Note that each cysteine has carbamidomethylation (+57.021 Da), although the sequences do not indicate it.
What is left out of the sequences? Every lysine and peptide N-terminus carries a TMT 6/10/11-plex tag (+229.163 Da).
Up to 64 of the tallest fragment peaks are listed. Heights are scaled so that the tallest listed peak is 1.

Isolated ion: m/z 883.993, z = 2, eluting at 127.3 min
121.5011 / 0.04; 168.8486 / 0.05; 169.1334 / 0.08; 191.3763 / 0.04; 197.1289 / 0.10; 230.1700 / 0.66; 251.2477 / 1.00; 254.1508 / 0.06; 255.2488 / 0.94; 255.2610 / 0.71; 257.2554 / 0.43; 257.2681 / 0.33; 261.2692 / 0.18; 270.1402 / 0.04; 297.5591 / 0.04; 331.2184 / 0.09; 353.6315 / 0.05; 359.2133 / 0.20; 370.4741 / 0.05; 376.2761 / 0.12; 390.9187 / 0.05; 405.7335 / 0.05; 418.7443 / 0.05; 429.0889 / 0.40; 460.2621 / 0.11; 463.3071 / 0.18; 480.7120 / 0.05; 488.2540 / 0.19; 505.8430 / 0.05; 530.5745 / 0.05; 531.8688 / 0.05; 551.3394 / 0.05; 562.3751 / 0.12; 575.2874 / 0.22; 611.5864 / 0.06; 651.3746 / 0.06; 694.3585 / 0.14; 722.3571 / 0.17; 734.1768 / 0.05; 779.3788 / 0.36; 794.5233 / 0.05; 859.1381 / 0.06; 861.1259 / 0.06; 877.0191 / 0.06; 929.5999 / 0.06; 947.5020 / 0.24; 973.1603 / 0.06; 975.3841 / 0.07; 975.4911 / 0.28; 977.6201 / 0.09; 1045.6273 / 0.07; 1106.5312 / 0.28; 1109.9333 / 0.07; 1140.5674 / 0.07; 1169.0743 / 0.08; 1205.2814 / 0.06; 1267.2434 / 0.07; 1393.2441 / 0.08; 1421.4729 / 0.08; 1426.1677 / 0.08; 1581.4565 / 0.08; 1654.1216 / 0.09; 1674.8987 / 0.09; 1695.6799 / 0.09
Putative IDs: {"EESFGPVMVVSK": 0.99}
Modifications: only the fixed ones
Molecular formula: C74[13C]8H133N15[15N]2O23S
Matched intensity: 35%
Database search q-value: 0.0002
Observed mass: 1765.971 Da
Peak labels:
121.5011 / 0.04 (unassigned); 168.8486 / 0.05 (unassigned); 169.1334 / 0.08 (unassigned); 191.3763 / 0.04 (unassigned); 197.1289 / 0.10 (unassigned); 230.1700 / 0.66 (tag ion); 251.2477 / 1.00 (unassigned); 254.1508 / 0.06 (int. GPV); 255.2488 / 0.94 (unassigned); 255.2610 / 0.71 (unassigned); 257.2554 / 0.43 (unassigned); 257.2681 / 0.33 (unassigned); 261.2692 / 0.18 (unassigned); 270.1402 / 0.04 (unassigned); 297.5591 / 0.04 (unassigned); 331.2184 / 0.09 (a1); 353.6315 / 0.05 (unassigned); 359.2133 / 0.20 (b1); 370.4741 / 0.05 (unassigned); 376.2761 / 0.12 (y1); 390.9187 / 0.05 (unassigned); 405.7335 / 0.05 (unassigned); 418.7443 / 0.05 (unassigned); 429.0889 / 0.40 (unassigned); 460.2621 / 0.11 (a2); 463.3071 / 0.18 (y2); 480.7120 / 0.05 (unassigned); 488.2540 / 0.19 (b2); 505.8430 / 0.05 (unassigned); 530.5745 / 0.05 (unassigned); 531.8688 / 0.05 (unassigned); 551.3394 / 0.05 (unassigned); 562.3751 / 0.12 (y3); 575.2874 / 0.22 (b3); 611.5864 / 0.06 (unassigned); 651.3746 / 0.06 (unassigned); 694.3585 / 0.14 (a4); 722.3571 / 0.17 (b4); 734.1768 / 0.05 (unassigned); 779.3788 / 0.36 (b5); 794.5233 / 0.05 (unassigned); 859.1381 / 0.06 (unassigned); 861.1259 / 0.06 (unassigned); 877.0191 / 0.06 (unassigned); 929.5999 / 0.06 (unassigned); 947.5020 / 0.24 (a7); 973.1603 / 0.06 (unassigned); 975.3841 / 0.07 (unassigned); 975.4911 / 0.28 (b7); 977.6201 / 0.09 (unassigned); 1045.6273 / 0.07 (y8); 1106.5312 / 0.28 (b8); 1109.9333 / 0.07 (unassigned); 1140.5674 / 0.07 (unassigned); 1169.0743 / 0.08 (unassigned); 1205.2814 / 0.06 (unassigned); 1267.2434 / 0.07 (unassigned); 1393.2441 / 0.08 (unassigned); 1421.4729 / 0.08 (unassigned); 1426.1677 / 0.08 (unassigned); 1581.4565 / 0.08 (unassigned); 1654.1216 / 0.09 (unassigned); 1674.8987 / 0.09 (unassigned); 1695.6799 / 0.09 (unassigned)

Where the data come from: Derived from Cyprinodon variegatus. The sample: run type: fraction series; material: liver; sex: male; TMT mix: 5 ethinyl estradiol 100 ng/L pools and 5 solvent control (DMSO) pools; time: 7 days exposure. Proteolytic enzyme: trypsin. The spectra were recorded on LTQ Orbitrap Elite.